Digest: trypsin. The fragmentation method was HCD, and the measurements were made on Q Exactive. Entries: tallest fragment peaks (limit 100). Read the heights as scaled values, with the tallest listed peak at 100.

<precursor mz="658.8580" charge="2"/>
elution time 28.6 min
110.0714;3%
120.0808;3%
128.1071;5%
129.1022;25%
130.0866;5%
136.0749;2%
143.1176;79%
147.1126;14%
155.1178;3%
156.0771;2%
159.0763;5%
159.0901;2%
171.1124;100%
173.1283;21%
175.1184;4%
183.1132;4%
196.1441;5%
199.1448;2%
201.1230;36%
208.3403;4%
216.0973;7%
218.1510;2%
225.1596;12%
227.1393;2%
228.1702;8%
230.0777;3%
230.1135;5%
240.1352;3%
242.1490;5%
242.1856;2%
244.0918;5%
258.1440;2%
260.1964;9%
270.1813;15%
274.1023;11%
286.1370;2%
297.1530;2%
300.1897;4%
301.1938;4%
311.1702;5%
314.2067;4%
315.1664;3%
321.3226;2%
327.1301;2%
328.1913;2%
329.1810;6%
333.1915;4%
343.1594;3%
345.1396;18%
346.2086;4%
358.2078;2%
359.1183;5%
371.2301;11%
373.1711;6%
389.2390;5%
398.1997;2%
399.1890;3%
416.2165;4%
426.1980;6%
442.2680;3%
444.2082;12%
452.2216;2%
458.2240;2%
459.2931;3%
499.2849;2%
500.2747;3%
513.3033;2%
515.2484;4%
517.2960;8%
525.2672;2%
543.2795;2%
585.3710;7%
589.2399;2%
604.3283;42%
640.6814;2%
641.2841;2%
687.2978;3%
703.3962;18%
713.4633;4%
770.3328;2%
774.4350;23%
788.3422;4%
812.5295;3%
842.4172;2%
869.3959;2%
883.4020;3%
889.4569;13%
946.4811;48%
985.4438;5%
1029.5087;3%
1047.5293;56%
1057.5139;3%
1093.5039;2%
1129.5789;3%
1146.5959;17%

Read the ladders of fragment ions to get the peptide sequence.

The precursor's neutral mass is 1315.701 Da, given m/z 658.8580 and charge 2+.

Stepping through the y ions from the C-terminus, beginning from water plus a proton (19.018):
y1 147.1126: +128.0948 = K
y2 260.1964: +113.0838 = L/I
y3 389.2390: +129.0426 = E
y4 517.2960: +128.0570 = Q
y5 604.3283: +87.0323 = S
y6 703.3962: +99.0679 = V
y7 774.4350: +71.0388 = A
y8 889.4569: +115.0219 = D
y9 946.4811: +57.0242 = G
y10 1047.5293: +101.0482 = T
y11 1146.5959: +99.0666 = V
Whole peptide (MH+) minus the last y ion: 170.11 = a mass that would fit A + V, or G + L/I

Series: b; read from: N-terminus; start: a proton (1.007):
b2 171.1124: +170.1051 = a mass that would fit A + V, or G + L/I
b3 270.1813: +99.0689 = V
b4 371.2301: +101.0488 = T
b6 543.2795: +172.0494 = a mass that would fit D + G
b(n) 1057.5139: +514.2344 = a stretch that the mass alone does not identify
From the last b ion up to MH+ less water: 241.18 = a mass that would fit K + L/I

So far the sequence reads <gap 170.1051>VTGDAVSQELK, with masses in place of the unread parts. Any L could be I.

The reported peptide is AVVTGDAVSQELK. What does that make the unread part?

170.1051 Da is AV, whose residues add up to 170.106.
Total: 1315.698 Da calculated, 1315.701 Da from the precursor.

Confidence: 0.99
Annotation: 171.11 = b2, 143.12 = a2, 1047.53 = y10, 946.48 = y9, 604.33 = y5, 201.12 = int. VT, 129.10 = y1-H2O, 774.44 = y7, 173.13 = int. VT-CO, 703.40 = y6, 345.14 = int. SQE, 1146.60 = y11, 270.18 = b3, 147.11 = y1, 889.46 = y8, 444.21 = int. VSQE, 274.10 = int. TGD, 371.23 = b4, 260.20 = y2, 517.30 = y4, 216.10 = int. SQ, 373.17 = int. VTGD, 130.09 = y1-NH3, 159.08 = int. TG, 389.24 = y3, 244.09 = int. GDA, 300.19 = int. VVT, 183.11 = int. VT-H2O, 343.16 = int. GDAV, 1057.51 = b11, 500.27 = y4-NH3, 315.17 = int. VSQ, 1129.58 = y11-NH3, 240.14 = int. VTG-H2O, 525.27 = b6-H2O, 458.22 = int. SQEL, 543.28 = b6, 327.13 = int. SQE-H2O, 242.19 = a3, 499.28 = y4-H2O, 258.14 = int. VTG, 199.14 = int. VV, 297.15 = int. VSQ-H2O, 286.14 = int. DAV